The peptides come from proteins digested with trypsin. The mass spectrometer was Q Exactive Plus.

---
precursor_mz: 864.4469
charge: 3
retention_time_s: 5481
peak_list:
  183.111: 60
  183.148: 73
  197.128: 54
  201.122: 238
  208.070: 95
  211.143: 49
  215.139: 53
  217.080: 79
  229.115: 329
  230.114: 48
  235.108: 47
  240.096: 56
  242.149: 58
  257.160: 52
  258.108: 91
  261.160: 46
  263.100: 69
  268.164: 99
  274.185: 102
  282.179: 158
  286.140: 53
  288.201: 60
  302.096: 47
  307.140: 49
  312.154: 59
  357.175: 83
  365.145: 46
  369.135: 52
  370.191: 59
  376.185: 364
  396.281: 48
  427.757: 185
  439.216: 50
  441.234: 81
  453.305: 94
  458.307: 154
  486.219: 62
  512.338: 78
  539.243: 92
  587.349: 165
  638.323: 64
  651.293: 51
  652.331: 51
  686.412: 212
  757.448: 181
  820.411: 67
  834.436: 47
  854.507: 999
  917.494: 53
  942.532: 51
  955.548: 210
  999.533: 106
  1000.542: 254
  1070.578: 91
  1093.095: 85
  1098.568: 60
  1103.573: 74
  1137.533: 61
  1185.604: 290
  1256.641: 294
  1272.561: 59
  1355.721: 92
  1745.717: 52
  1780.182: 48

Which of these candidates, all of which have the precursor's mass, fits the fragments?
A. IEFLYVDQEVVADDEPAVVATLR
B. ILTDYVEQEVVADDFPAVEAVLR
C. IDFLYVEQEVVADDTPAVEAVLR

(C)

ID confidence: 99%
Assignments: y2 288.20, y4 458.31, y5 587.35, y6 686.41, y7 757.45, y8 854.51, y8(2+) 427.76, y9 955.55, y10 1070.58, y11 1185.60, y12 1256.64, y13 1355.72, b2 229.12, b3 376.19, b5 652.33, b9 1137.53, a2 201.12, int. DT 217.08, int. EQ-CO 230.11, int. DF-CO 235.11, int. EQ-H2O 240.10, int. EQ 258.11, int. FL 261.16, int. DF 263.10, int. PAV 268.16, int. VAD 286.14, int. ADD 302.10, int. VEQ 357.18, int. VEQE 486.22, int. DFLY 539.24